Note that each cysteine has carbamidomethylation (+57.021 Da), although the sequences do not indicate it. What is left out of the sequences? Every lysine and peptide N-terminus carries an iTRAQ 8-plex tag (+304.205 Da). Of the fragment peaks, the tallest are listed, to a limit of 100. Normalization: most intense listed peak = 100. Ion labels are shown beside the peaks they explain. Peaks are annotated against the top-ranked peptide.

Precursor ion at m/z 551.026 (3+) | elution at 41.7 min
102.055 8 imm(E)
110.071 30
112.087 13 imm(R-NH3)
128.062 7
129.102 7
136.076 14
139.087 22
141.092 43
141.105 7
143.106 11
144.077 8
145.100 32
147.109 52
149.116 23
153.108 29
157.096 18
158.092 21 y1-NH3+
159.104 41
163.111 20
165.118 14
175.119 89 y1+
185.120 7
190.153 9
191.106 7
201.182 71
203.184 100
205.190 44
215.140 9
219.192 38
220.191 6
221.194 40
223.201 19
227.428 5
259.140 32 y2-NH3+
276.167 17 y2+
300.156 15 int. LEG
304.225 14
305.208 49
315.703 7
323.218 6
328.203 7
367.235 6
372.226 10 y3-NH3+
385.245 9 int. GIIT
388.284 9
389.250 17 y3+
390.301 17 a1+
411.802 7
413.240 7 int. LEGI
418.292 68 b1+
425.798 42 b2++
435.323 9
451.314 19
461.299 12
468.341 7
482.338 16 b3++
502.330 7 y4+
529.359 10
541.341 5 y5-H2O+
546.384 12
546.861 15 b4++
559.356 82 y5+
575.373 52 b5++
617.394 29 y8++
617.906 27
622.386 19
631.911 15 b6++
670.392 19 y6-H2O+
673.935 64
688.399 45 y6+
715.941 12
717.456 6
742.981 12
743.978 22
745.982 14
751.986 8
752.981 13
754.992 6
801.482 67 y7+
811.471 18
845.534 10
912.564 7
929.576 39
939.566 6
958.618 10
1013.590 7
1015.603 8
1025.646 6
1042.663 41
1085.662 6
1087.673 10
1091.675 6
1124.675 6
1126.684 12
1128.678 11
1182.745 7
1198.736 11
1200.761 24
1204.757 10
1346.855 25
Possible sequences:
* IKLEGIITR | near certain, 99%
PTMs: only the fixed ones | Elemental formula: C61[13C]14H135N19[15N]2O19 | Monoisotopic mass: 1650.0653 Da | Explained intensity: 34% | Bonds covered: 8 of 8

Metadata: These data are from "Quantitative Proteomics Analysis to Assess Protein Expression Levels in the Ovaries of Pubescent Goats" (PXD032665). The origin of the sample is Capra hircus. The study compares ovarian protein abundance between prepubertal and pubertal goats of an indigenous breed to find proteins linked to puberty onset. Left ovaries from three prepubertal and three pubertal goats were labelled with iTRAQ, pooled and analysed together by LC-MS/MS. The sample: strain: Anhui white goat; material: ovary; itraq mix: prepubertal and pubertal ovaries. Digestion was done with trypsin. The measurements were made on Q Exactive HF.